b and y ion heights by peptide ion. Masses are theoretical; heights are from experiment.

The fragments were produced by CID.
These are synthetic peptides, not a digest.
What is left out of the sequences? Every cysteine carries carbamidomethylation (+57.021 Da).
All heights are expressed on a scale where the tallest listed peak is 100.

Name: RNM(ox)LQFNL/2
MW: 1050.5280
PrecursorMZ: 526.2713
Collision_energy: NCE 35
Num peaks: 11
246.145 19 y2+
330.168 6 b5++
393.213 44 y3+
403.703 15 b6++
418.187 6 b3+
460.724 68 b7++
531.271 13 b4+
634.356 3 y5+
659.329 100 b5+
806.398 45 b6+
920.441 11 b7+

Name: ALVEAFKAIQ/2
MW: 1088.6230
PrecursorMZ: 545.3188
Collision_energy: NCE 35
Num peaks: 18
185.128 11 b2+
260.160 6 y2+
284.197 14 b3+
331.198 4 y3+
413.239 14 b4+
453.258 59 y8++
459.293 16 y4+
472.284 6 b9++
484.277 23 b5+
509.800 3 y9++
606.361 36 y5+
631.345 12 b6+
677.398 28 y6+
759.440 8 b7+
806.441 37 y7+
830.477 9 b8+
905.509 20 y8+
943.561 100 b9+

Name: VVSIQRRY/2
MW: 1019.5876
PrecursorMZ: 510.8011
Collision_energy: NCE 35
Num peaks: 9
199.144 43 b2+
286.176 29 b3+
338.182 29 y2+
411.733 57 y6++
420.264 100 b7++
461.267 14 y7++
494.283 14 y3+
683.420 29 b6+
822.458 14 y6+

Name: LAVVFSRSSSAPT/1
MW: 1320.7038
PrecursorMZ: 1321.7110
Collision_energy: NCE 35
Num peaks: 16
383.265 2 b4+
462.219 2 y5+
530.334 9 b5+
617.366 7 b6+
705.353 9 y7+
773.467 54 b7+
792.385 15 y8+
860.499 14 b8+
939.453 11 y9+
947.531 16 b9+
1034.563 45 b10+
1038.521 14 y10+
1105.600 100 b11+
1137.590 9 y11+
1202.653 52 b12+
1208.627 4 y12+

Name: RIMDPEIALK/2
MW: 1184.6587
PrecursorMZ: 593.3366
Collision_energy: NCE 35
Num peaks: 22
260.197 11 y2+
331.234 7 y3+
371.681 4 b6++
393.224 6 y7++
401.233 7 b3+
428.223 16 b7++
444.318 16 y4+
458.744 6 y8++
463.742 46 b8++
515.286 6 y9++
516.260 100 b4+
520.284 13 b9++
573.361 9 y5+
613.313 6 b5+
670.413 81 y6+
742.355 34 b6+
785.440 3 y7+
855.439 13 b7+
916.481 2 y8+
926.476 34 b8+
1029.565 2 y9+
1039.560 28 b9+

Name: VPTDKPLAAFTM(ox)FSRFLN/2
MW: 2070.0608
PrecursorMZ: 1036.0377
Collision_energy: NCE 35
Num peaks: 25
413.203 23 b4+
541.298 28 b5+
549.314 3 y4+
636.346 5 y5+
751.435 10 b7+
783.415 8 y6+
822.472 21 b8+
829.940 21 y14++
839.935 15 b15++
887.453 8 y15++
893.509 13 b9+
913.469 15 b16++
930.450 10 y7+
937.977 46 y16++
970.011 100 b17++
986.503 18 y17++
1040.578 3 b10+
1141.625 5 b11+
1178.566 13 y9+
1249.603 18 y10+
1288.661 3 b12+
1320.641 10 y11+
1433.725 3 y12+
1530.777 59 y13+
1658.872 5 y14+

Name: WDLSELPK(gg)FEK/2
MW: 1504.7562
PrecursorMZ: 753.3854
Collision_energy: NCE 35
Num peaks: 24
276.155 2 y2+
302.114 19 b2+
415.198 12 b3+
423.224 10 y3+
438.253 1 y6++
502.230 4 b4+
502.774 2 y7++
546.290 2 y8++
602.832 30 y9++
631.272 13 b5+
660.346 5 y10++
665.362 5 y4+
680.333 2 b10++
744.356 30 b6+
762.414 100 y5+
841.409 1 b7+
875.499 48 y6+
1004.541 26 y7+
1083.547 5 b8+
1091.573 44 y8+
1204.657 19 y9+
1230.615 3 b9+
1319.684 3 y10+
1359.658 4 b10+

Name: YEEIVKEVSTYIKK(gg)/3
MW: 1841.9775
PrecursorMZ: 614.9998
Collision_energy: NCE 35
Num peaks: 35
261.156 16 y1+
293.113 20 b2+
333.203 12 y4++
381.705 3 b6++
383.727 19 y5++
389.251 15 y2+
422.156 11 b3+
427.243 12 y6++
446.227 4 b7++
476.777 5 y7++
495.761 11 b8++
502.335 43 y3+
535.240 36 b4+
539.277 19 b9++
541.298 17 y8++
589.801 44 b10++
605.346 73 y9++
634.308 9 b5+
654.880 20 y10++
665.398 29 y4+
671.332 11 b11++
711.422 23 y11++
727.874 21 b12++
762.403 2 b6+
766.446 52 y5+
775.943 100 y12++
791.922 16 b13++
840.464 23 y13++
853.478 17 y6+
891.446 10 b7+
952.546 6 y7+
990.514 11 b8+
1077.546 4 b9+
1081.589 7 y8+
1178.594 2 b10+

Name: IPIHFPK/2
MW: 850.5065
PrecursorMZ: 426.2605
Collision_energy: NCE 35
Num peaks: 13
147.113 4 y1+
211.144 6 b2+
244.166 5 y2+
321.192 7 y5++
324.228 2 b3+
369.719 100 y6++
391.234 7 y3+
461.287 4 b4+
528.293 11 y4+
608.355 5 b5+
641.377 16 y5+
705.408 4 b6+
738.430 13 y6+